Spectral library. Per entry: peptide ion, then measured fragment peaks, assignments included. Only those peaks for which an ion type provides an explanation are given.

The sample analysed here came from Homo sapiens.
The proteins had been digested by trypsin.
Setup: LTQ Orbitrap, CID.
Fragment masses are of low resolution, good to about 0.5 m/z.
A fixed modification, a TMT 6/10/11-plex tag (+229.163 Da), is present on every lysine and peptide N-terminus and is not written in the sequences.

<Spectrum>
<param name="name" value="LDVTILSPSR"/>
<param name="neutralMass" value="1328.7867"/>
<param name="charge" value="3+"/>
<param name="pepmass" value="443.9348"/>
<mzs>175.0 223.8 280.2 327.8 336.8 359.1 360.2 377.3 386.3 387.0 429.2 430.1 438.1 486.4 557.2 558.1 559.3 560.3 640.2 658.4 659.4 672.5 771.5 884.5 885.4</mzs>
<intensities>55 23 108 54 68 234 32 602 416 110 73 16 999 750 42 18 637 132 80 244 59 72 709 31 16</intensities>
<label>"y1" "y4^2" "y5^2" "y6-H2O^2" "y6^2" "y3" "y3 M+1" "b5-H2O^2" "b5^2" "y7^2" "y4-NH3" "y4-NH3 M+1" "prec-H2O^3" "b7^2" "b3" "b3 M+1" "y5" "y5 M+1" "b4-H2O" "b4" "b4 M+1" "y6" "b5" "b6" "b6 M+1"</label>
</Spectrum>
Posterior probability: 0.99

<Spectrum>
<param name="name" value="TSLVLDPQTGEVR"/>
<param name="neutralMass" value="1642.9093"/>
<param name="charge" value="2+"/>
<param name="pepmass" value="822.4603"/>
<mzs>531.3 630.2 786.5 813.3 840.5 858.4 859.2</mzs>
<intensities>61 36 999 77 23 707 185</intensities>
<label>"b3" "b4" "y7" "prec-H2O^2" "b6-H2O" "b6" "b6 M+1"</label>
</Spectrum>
Posterior probability: 0.99

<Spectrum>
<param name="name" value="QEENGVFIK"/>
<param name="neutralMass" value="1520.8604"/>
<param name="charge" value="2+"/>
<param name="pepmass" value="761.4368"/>
<mzs>330.2 358.2 376.2 377.3 459.2 487.2 489.3 616.2 617.2 636.4 730.3 735.4 752.3 787.4 792.5 886.4 887.6 906.7 1017.5 1033.5 1034.4 1146.5 1147.5 1164.6 1165.7</mzs>
<intensities>98 316 993 64 74 367 350 430 55 751 376 115 479 214 322 586 78 591 126 531 136 999 403 435 82</intensities>
<label>"a1" "b1" "y1" "y1 M+1" "a2" "b2" "y2" "b3" "b3 M+1" "y3" "b4" "y4" "prec-H2O^2" "b5" "y5" "b6" "b6 M+1" "y6" "y7-H2O" "b7" "b7 M+1" "b8" "b8 M+1" "y8" "y8 M+1"</label>
</Spectrum>
Posterior probability: 0.99

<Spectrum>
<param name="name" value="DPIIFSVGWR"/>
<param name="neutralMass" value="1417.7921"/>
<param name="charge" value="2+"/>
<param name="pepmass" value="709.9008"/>
<mzs>345.1 500.3 517.2 527.3 555.1 604.3 640.3 668.3 669.4 700.8 751.3 815.4 864.3 884.5 983.5 1001.6 1058.6 1059.6 1074.5 1075.5 1216.7 1244.8</mzs>
<intensities>468 28 21 31 66 51 23 75 17 151 38 52 66 37 56 46 101 18 999 264 65 37</intensities>
<label>"b1" "y4-NH3" "y4" "a3" "b3" "y5" "a4" "b4" "b4 M+1" "prec-H2O^2" "y6" "b5" "y7" "b6-H2O" "b7-H2O" "b7" "b8" "b8 M+1" "y9" "y9 M+1" "a9" "b9"</label>
</Spectrum>
Posterior probability: 0.99